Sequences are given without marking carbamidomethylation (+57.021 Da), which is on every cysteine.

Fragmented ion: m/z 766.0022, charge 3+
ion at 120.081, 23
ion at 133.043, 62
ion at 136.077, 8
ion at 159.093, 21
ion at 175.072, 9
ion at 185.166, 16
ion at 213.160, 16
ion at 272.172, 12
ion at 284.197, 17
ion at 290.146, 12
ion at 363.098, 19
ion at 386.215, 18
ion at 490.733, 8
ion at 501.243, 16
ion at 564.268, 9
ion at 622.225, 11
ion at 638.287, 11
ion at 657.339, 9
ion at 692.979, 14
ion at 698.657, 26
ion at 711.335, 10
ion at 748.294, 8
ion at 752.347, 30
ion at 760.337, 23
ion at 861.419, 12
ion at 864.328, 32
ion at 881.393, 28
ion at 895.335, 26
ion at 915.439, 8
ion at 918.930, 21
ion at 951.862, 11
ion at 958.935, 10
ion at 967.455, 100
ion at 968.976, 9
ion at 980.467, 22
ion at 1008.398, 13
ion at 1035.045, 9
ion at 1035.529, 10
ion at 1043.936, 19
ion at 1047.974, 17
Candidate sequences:
1) SDCPDSTLLGTFVENHDNPR, carrying a sodium ion in place of a proton (+21.982 Da) at an undetermined site (prob. 40%)
Neutral mass: 2294.985 Da
What each peak is:
- y2, 272.172
- y3, 386.215
- y4, 501.243
- y6, 752.347
- y7, 881.393
- y8, 980.467
- y8++, 490.733
- y9++, 564.268
- y16++, 918.930
- y17++, 967.455
- b3, 363.098
- y17-NH3++, 958.935
- a2, 175.072
- precursor-NH3+++, 760.337
- int(LLG), 284.197
- F immonium, 120.081
- C(cam) immonium, 133.043

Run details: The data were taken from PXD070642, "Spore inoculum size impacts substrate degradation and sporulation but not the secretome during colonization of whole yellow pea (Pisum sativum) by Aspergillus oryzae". The study covers Lathyrus oleraceus and Aspergillus oryzae RIB40. The sample: material: aqueous extract of colonized pea; time: 7 days; medium: whole yellow pea (solid-state fermentation). The digest was prepared with trypsin. MS instrument: Orbitrap Exploris 480.